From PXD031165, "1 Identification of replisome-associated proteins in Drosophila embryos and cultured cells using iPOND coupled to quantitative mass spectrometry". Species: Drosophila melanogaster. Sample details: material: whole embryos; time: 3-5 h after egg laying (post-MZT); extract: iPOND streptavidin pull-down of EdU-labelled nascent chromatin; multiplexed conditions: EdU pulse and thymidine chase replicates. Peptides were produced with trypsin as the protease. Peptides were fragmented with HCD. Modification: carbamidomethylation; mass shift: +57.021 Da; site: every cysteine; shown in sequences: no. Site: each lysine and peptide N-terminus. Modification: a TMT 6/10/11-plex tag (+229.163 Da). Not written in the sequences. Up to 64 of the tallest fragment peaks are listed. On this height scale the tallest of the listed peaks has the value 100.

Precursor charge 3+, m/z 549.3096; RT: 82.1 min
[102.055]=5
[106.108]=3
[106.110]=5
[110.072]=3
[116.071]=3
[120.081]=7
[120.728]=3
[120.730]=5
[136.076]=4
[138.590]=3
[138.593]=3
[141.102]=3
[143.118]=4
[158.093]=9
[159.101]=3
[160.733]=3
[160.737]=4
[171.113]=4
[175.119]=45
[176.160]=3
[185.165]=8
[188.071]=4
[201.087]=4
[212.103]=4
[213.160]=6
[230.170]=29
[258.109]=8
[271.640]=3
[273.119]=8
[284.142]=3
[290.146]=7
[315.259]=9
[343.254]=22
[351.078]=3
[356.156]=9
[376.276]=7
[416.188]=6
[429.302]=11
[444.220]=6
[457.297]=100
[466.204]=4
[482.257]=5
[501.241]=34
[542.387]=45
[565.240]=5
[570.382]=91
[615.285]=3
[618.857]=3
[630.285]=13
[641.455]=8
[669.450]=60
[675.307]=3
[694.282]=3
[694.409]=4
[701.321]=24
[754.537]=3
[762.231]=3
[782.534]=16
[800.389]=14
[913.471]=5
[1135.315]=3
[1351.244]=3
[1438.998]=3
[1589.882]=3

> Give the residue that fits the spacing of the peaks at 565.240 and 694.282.
The interval measures 129.042 and matches glutamate (E), residue mass 129.043.

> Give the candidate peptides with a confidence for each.
LNIVIVAEGAM[Oxidation]DR [99%]

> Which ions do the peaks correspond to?
102.055 immonium E
143.118 internal VA-CO
158.093 y(1)-NH3
171.113 internal VA
175.119 y(1)
185.165 internal IV-CO
201.087 internal AE
213.160 internal IV
230.170 cleaved tag
258.109 internal AEG
273.119 y(2)-NH3
290.146 y(2)
315.259 a(1)
343.254 b(1)
429.302 a(2)
444.220 y(4)-CH4SO
457.297 b(2)
501.241 y(5)-CH4SO
542.387 a(3)
565.240 y(5)
570.382 b(3)
630.285 y(6)-CH4SO
641.455 a(4)
669.450 b(4)
694.282 y(6)
701.321 y(7)-CH4SO
754.537 a(5)
782.534 b(5)
800.389 y(8)-CH4SO
913.471 y(9)-CH4SO

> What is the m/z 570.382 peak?
The peak at m/z 570.382 comes from b(3), that is, the first 3 residues (LNI), charge 1+.